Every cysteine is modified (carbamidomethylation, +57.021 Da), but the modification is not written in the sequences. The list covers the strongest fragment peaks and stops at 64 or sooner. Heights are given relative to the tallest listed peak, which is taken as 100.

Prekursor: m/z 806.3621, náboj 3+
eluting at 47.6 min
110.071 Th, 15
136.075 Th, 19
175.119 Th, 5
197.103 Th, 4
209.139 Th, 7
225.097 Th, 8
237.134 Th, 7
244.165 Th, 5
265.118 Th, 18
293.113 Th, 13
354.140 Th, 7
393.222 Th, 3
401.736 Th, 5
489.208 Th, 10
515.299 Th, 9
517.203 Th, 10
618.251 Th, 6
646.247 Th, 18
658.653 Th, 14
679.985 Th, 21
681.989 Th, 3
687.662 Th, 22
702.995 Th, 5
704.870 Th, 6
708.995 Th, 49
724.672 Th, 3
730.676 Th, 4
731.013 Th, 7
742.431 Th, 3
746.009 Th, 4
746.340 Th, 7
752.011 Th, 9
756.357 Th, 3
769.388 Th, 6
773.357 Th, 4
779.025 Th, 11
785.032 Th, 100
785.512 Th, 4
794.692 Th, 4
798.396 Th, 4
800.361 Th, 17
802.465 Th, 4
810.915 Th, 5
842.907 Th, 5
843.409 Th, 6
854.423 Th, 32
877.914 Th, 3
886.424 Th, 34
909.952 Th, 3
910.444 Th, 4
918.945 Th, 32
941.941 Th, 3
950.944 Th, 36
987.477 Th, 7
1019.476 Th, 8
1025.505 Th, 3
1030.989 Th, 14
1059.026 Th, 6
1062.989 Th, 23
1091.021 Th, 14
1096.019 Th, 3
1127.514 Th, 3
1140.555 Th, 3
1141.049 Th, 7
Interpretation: YESHESM[Oxidation]ESYELNPFINRR
Chance of being right: 99%
Formula: C104H153N29O36S
Intensity explained: 75%
Cleavages seen: 11 of 18
Protein match: Matrix Gla protein (MGP, P08493)
Species: Homo sapiens
Observed mass: 2416.064 Da
Fragment ions:
110.071 Th, 15 immonium H
136.075 Th, 19 immonium Y
175.119 Th, 5 y1
197.103 Th, 4 ?
209.139 Th, 7 ?
225.097 Th, 8 ?
237.134 Th, 7 ?
244.165 Th, 5 ?
265.118 Th, 18 a2
293.113 Th, 13 b2
354.140 Th, 7 internal ESH
393.222 Th, 3 y6-NH3²⁺
401.736 Th, 5 y6²⁺
489.208 Th, 10 a4
515.299 Th, 9 y8²⁺
517.203 Th, 10 b4
618.251 Th, 6 a5
646.247 Th, 18 b5
658.653 Th, 14 ?
679.985 Th, 21 y16³⁺
681.989 Th, 3 ?
687.662 Th, 22 ?
702.995 Th, 5 ?
704.870 Th, 6 y11²⁺
708.995 Th, 49 y17³⁺
724.672 Th, 3 ?
730.676 Th, 4 ?
731.013 Th, 7 ?
742.431 Th, 3 ?
746.009 Th, 4 ?
746.340 Th, 7 ?
752.011 Th, 9 y18³⁺
756.357 Th, 3 ?
769.388 Th, 6 y12²⁺
773.357 Th, 4 ?
779.025 Th, 11 ?
785.032 Th, 100 prec-CH4SO³⁺
785.512 Th, 4 ?
794.692 Th, 4 ?
798.396 Th, 4 ?
800.361 Th, 17 prec-H2O³⁺
802.465 Th, 4 y6
810.915 Th, 5 ?
842.907 Th, 5 y13²⁺
843.409 Th, 6 y13²⁺ iso1
854.423 Th, 32 y14-CH4SO²⁺
877.914 Th, 3 y14-NH3²⁺
886.424 Th, 34 y14²⁺
909.952 Th, 3 ?
910.444 Th, 4 ?
918.945 Th, 32 y15-CH4SO²⁺
941.941 Th, 3 y15-H2O²⁺
950.944 Th, 36 y15²⁺
987.477 Th, 7 y16-CH4SO²⁺
1019.476 Th, 8 y16²⁺
1025.505 Th, 3 ?
1030.989 Th, 14 y17-CH4SO²⁺
1059.026 Th, 6 ?
1062.989 Th, 23 y17²⁺
1091.021 Th, 14 ?
1096.019 Th, 3 ?
1127.514 Th, 3 y18²⁺
1140.555 Th, 3 ?
1141.049 Th, 7 ?

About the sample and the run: In terms of species, the sample is from Homo sapiens. Fragmentation method: HCD.